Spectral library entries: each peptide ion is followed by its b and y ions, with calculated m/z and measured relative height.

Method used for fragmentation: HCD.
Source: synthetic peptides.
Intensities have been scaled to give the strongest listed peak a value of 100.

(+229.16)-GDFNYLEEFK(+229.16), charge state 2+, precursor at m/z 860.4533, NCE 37
mz=402.219 h=100 ann=b2
mz=663.330 h=76 ann=b4
mz=826.393 h=60 ann=b5
mz=523.344 h=57 ann=y2
mz=376.276 h=52 ann=y1
mz=1068.520 h=38 ann=b7
mz=652.387 h=37 ann=y3
mz=781.429 h=36 ann=y4
mz=939.477 h=36 ann=b6
mz=1197.562 h=31 ann=b8
mz=894.513 h=26 ann=y5
mz=549.287 h=24 ann=b3
mz=1057.577 h=15 ann=y6
mz=287.192 h=14 ann=b1
mz=1318.688 h=11 ann=y8
mz=1171.620 h=9 ann=y7
mz=1344.631 h=8 ann=b9
mz=1433.715 h=2 ann=y9

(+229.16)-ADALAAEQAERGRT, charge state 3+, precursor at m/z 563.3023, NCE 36
mz=600.355 h=100 ann=b4
mz=671.393 h=96 ann=b5
mz=487.271 h=84 ann=b3
mz=416.234 h=62 ann=b2
mz=409.217 h=58 ann=y7++
mz=742.430 h=53 ann=b6
mz=636.836 h=41 ann=y12++
mz=245.148 h=40 ann=y4++
mz=871.472 h=31 ann=b7
mz=333.188 h=19 ann=y3
mz=301.207 h=12 ann=b1
mz=694.350 h=11 ann=y13++
mz=489.289 h=7 ann=y4
mz=345.188 h=6 ann=y6++
mz=544.776 h=6 ann=y10++
mz=120.066 h=5 ann=y1
mz=706.870 h=5 ann=b12++
mz=1199.611 h=5 ann=b10
mz=276.167 h=4 ann=y2
mz=509.257 h=4 ann=y9++
mz=678.359 h=4 ann=b11++
mz=473.739 h=3 ann=y8++
mz=817.427 h=3 ann=y7
mz=1201.628 h=3 ann=y11
mz=309.670 h=2 ann=y5++
mz=999.531 h=2 ann=b8

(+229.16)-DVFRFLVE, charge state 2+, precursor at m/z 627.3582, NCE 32
mz=553.832 h=100 ann=b7++
mz=909.519 h=64 ann=y7
mz=504.297 h=61 ann=b6++
mz=374.221 h=41 ann=b4++
mz=345.197 h=39 ann=b1
mz=247.129 h=25 ann=y2
mz=444.266 h=24 ann=b2
mz=447.755 h=20 ann=b5++
mz=591.334 h=18 ann=b3
mz=810.451 h=18 ann=y6
mz=148.060 h=16 ann=y1
mz=1007.588 h=14 ann=b6
mz=663.382 h=7 ann=y5
mz=360.213 h=5 ann=y3
mz=747.435 h=4 ann=b4
mz=894.503 h=3 ann=b5

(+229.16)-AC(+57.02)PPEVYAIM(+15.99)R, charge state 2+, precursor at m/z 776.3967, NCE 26
mz=461.238 h=100 ann=b2
mz=1091.555 h=60 ann=y9
mz=301.207 h=52 ann=b1
mz=175.119 h=31 ann=y1
mz=1117.555 h=27 ann=b8
mz=1230.639 h=27 ann=b9
mz=883.455 h=26 ann=b6
mz=784.386 h=24 ann=b5
mz=1251.586 h=22 ann=y10
mz=1046.518 h=20 ann=b7
mz=768.407 h=17 ann=y6
mz=626.297 h=9 ann=y10++
mz=546.281 h=8 ann=y9++
mz=994.503 h=7 ann=y8

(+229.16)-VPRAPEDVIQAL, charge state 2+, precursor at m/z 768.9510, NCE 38
mz=497.780 h=100 ann=b7++
mz=667.885 h=46 ann=b10++
mz=547.314 h=29 ann=b8++
mz=603.856 h=27 ann=b9++
mz=994.552 h=17 ann=b7
mz=329.239 h=16 ann=b1
mz=703.404 h=10 ann=b11++
mz=1093.620 h=9 ann=b8
mz=132.102 h=8 ann=y1
mz=1208.663 h=8 ann=y11
mz=1206.704 h=7 ann=b9
mz=440.266 h=5 ann=b6++
mz=203.139 h=4 ann=y2
mz=331.198 h=3 ann=y3
mz=582.393 h=2 ann=b3
mz=653.430 h=1 ann=b4
mz=879.525 h=1 ann=b6
mz=1334.763 h=1 ann=b10

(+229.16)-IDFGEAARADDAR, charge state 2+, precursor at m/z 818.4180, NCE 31
mz=246.156 h=100 ann=y2
mz=361.183 h=25 ann=y3
mz=589.781 h=25 ann=y11++
mz=1390.680 h=23 ann=b11
mz=458.281 h=21 ann=b2
mz=695.844 h=12 ann=b11++
mz=175.119 h=9 ann=y1
mz=1275.653 h=9 ann=b10
mz=731.362 h=6 ann=b12++
mz=343.254 h=5 ann=b1
mz=638.330 h=5 ann=b10++
mz=791.414 h=5 ann=b5
mz=1178.555 h=4 ann=y11
mz=845.422 h=3 ann=y8
mz=605.350 h=2 ann=b3
mz=647.295 h=2 ann=y12++
mz=547.247 h=1 ann=y5
mz=662.371 h=1 ann=b4
mz=774.385 h=1 ann=y7
mz=862.451 h=1 ann=b6

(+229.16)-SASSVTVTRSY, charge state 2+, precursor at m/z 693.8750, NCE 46
mz=562.303 h=100 ann=b4
mz=661.372 h=55 ann=b5
mz=317.202 h=39 ann=b1
mz=762.419 h=39 ann=b6
mz=475.271 h=37 ann=b3
mz=388.239 h=28 ann=b2
mz=182.081 h=15 ann=y1
mz=269.113 h=14 ann=y2
mz=425.214 h=10 ann=y3
mz=526.262 h=9 ann=y4
mz=726.378 h=7 ann=y6
mz=625.330 h=6 ann=y5
mz=1070.548 h=6 ann=y10
mz=861.488 h=5 ann=b7
mz=999.511 h=5 ann=y9
mz=825.446 h=4 ann=y7
mz=559.822 h=3 ann=b9++
mz=912.479 h=3 ann=y8
mz=962.536 h=3 ann=b8
mz=603.338 h=2 ann=b10++

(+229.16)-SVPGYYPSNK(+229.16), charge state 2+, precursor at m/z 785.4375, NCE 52
mz=317.202 h=100 ann=b1
mz=416.271 h=19 ann=b2
mz=376.276 h=8 ann=y1
mz=570.345 h=5 ann=b4
mz=577.351 h=5 ann=y3
mz=674.403 h=5 ann=y4
mz=490.319 h=4 ann=y2

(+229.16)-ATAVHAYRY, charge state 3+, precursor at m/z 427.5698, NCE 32
mz=473.292 h=100 ann=b3
mz=572.283 h=67 ann=y4
mz=572.361 h=67 ann=b4
mz=355.174 h=31 ann=y5++
mz=709.342 h=25 ann=y5
mz=402.255 h=21 ann=b2
mz=501.246 h=13 ann=y3
mz=182.081 h=9 ann=y1
mz=355.213 h=7 ann=b5++
mz=338.182 h=6 ann=y2
mz=301.207 h=5 ann=b1
mz=390.732 h=3 ann=b6++
mz=404.709 h=2 ann=y6++
mz=808.410 h=2 ann=y6

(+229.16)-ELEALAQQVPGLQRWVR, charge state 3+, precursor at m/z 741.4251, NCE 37
mz=672.377 h=100 ann=b4
mz=785.461 h=90 ann=b5
mz=175.119 h=78 ann=y1
mz=856.498 h=74 ann=b6
mz=1011.585 h=47 ann=y8
mz=506.296 h=46 ann=y8++
mz=601.339 h=41 ann=b3
mz=359.213 h=36 ann=b1
mz=984.556 h=31 ann=b7
mz=857.510 h=26 ann=y6
mz=811.468 h=22 ann=y14++
mz=1024.578 h=20 ann=b16++
mz=932.531 h=19 ann=y16++
mz=429.259 h=16 ann=y6++
mz=460.267 h=15 ann=y3
mz=472.297 h=15 ann=b2
mz=875.989 h=13 ann=y15++
mz=1112.615 h=13 ann=b8
mz=882.004 h=10 ann=b14++
mz=975.044 h=9 ann=b15++
mz=555.830 h=8 ann=y9++
mz=719.407 h=8 ann=y12++
mz=775.949 h=7 ann=y13++
mz=274.187 h=5 ann=y2
mz=619.859 h=5 ann=y10++
mz=683.889 h=5 ann=y11++
mz=1211.683 h=5 ann=b9
mz=1110.653 h=4 ann=y9
mz=914.532 h=2 ann=y7
mz=1238.712 h=2 ann=y10

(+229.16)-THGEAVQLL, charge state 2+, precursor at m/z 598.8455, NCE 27
mz=476.756 h=100 ann=b7++
mz=533.298 h=25 ann=b8++
mz=363.193 h=21 ann=b5++
mz=412.727 h=18 ann=b6++
mz=824.446 h=15 ann=b6
mz=245.186 h=7 ann=y2
mz=952.505 h=7 ann=b7
mz=725.378 h=5 ann=b5
mz=327.674 h=4 ann=b4++
mz=373.245 h=4 ann=y3
mz=132.102 h=3 ann=y1
mz=654.341 h=3 ann=b4
mz=468.277 h=2 ann=b2
mz=525.298 h=2 ann=b3

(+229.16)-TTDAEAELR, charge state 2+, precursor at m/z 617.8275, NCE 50
mz=175.119 h=100 ann=y1
mz=288.203 h=75 ann=y2
mz=547.292 h=60 ann=b3
mz=747.372 h=26 ann=b5
mz=618.330 h=23 ann=b4
mz=331.218 h=18 ann=b1
mz=688.362 h=15 ann=y6
mz=488.283 h=14 ann=y4
mz=432.266 h=7 ann=b2
mz=818.409 h=5 ann=b6
mz=417.246 h=2 ann=y3
mz=617.325 h=1 ann=y5
mz=803.389 h=1 ann=y7
mz=904.437 h=1 ann=y8
mz=947.452 h=1 ann=b7

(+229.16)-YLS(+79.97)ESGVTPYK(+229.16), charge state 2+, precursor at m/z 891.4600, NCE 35
mz=636.392 h=100 ann=y3
mz=393.234 h=62 ann=b1
mz=376.276 h=59 ann=y1
mz=737.440 h=33 ann=y4
mz=506.318 h=26 ann=b2
mz=980.561 h=13 ann=y7
mz=893.529 h=11 ann=y6
mz=836.508 h=6 ann=y5
mz=1109.604 h=6 ann=y8

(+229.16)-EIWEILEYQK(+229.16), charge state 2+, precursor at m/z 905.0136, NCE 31
mz=900.503 h=100 ann=b5
mz=787.419 h=96 ann=b4
mz=909.524 h=93 ann=y5
mz=1337.730 h=93 ann=y8
mz=1142.630 h=74 ann=b7
mz=359.213 h=71 ann=b1
mz=667.398 h=69 ann=y3
mz=472.297 h=67 ann=b2
mz=1022.608 h=63 ann=y6
mz=1151.651 h=61 ann=y7
mz=1013.587 h=58 ann=b6
mz=796.440 h=57 ann=y4
mz=1450.814 h=52 ann=y9
mz=376.276 h=39 ann=y1
mz=658.376 h=38 ann=b3
mz=504.334 h=34 ann=y2
mz=1305.693 h=30 ann=b8
mz=1433.751 h=26 ann=b9